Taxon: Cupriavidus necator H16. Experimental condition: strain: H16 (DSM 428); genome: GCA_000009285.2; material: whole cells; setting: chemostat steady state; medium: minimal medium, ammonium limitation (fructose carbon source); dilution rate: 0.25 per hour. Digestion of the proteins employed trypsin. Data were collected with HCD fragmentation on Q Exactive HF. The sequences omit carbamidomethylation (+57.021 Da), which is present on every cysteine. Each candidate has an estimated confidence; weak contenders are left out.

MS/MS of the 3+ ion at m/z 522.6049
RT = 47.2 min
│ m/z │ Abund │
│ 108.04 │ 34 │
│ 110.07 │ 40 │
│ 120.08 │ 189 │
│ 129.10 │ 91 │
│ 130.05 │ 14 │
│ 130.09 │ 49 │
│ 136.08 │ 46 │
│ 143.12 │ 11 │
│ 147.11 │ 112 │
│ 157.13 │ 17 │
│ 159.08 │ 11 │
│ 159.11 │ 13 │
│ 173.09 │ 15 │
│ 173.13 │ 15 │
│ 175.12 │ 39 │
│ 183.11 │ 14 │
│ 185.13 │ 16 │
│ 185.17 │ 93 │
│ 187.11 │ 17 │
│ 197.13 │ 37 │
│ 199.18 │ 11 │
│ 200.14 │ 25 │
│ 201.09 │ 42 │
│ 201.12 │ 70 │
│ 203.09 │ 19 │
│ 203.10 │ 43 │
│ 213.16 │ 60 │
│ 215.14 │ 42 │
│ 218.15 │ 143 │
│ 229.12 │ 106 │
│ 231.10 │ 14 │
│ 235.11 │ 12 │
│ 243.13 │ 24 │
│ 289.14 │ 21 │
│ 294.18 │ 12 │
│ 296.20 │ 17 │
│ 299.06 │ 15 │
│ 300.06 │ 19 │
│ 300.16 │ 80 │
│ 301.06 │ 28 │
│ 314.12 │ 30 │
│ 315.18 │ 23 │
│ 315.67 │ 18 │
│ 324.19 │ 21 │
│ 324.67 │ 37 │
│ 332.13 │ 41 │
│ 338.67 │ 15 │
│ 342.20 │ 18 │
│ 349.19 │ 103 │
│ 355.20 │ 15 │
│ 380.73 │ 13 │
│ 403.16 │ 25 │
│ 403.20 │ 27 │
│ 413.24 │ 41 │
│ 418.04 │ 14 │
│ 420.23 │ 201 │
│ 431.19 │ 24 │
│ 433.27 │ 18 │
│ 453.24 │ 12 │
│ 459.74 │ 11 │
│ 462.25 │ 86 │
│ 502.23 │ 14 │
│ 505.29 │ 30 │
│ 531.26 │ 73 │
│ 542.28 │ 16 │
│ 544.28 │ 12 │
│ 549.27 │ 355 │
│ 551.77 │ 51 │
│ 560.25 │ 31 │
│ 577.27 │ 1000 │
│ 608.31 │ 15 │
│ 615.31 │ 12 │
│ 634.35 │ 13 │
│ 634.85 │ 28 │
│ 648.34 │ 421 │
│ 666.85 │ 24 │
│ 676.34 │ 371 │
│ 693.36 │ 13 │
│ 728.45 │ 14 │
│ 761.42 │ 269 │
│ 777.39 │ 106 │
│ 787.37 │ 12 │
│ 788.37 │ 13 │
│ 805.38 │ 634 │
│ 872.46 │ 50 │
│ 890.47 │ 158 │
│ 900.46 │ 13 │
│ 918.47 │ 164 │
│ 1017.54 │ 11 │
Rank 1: RTGFDVELVEAMAK (firm, 99%)
Molecular formula: C68H112N18O22S
Monoisotopic mass: 1564.7919 Da
Explained intensity: 88%
Backbone bonds with an ion: 11 of 13
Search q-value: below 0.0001
Source protein: ABC-type transporter, periplasmic component: PAAT family (hisJ, Q0KFM2)
Protein's organism: Cupriavidus necator
Precursor neutral mass: 1564.793 Da
Stretches of unproven order: R1-G3
Fragment ions: immonium F 120.08, y(1)-H2O 129.10, y(1)-NH3 130.09, y(1) 147.11, internal-TG 159.08, internal-EA-CO 173.09, internal-LV-CO 185.17, y(2)-H2O 200.14, internal-EA 201.09, y(2)-NH3 201.12, internal-AM 203.09, internal-LV 213.16, internal-EL-CO 215.14, y(2) 218.15, internal-VE 229.12, internal-EL 243.13, b(5)++ 289.14, internal-VEA 300.16, internal-EAM-H2O 314.12, b(3) 315.18, y(6)-H2O++ 315.67, internal-VEL-H2O 324.19, y(6)++ 324.67, internal-EAM 332.13, b(6)++ 338.67, internal-VEL 342.20, y(3) 349.19, internal-EAMA 403.16, b(7)++ 403.20, internal-LVEA 413.24, y(4) 420.23, internal-VEAM 431.19, b(8)++ 459.74, b(4) 462.25, y(5)-H2O 531.26, y(5) 549.27, b(5)-NH3 560.25, b(5) 577.27, y(6) 648.34, b(6) 676.34, y(7) 761.42, a(7) 777.39, b(7)-H2O 787.37, b(7)-H2O isotope 788.37, b(7) 805.38, y(8)-H2O 872.46, y(8) 890.47, b(8)-H2O 900.46, b(8) 918.47, b(9) 1017.54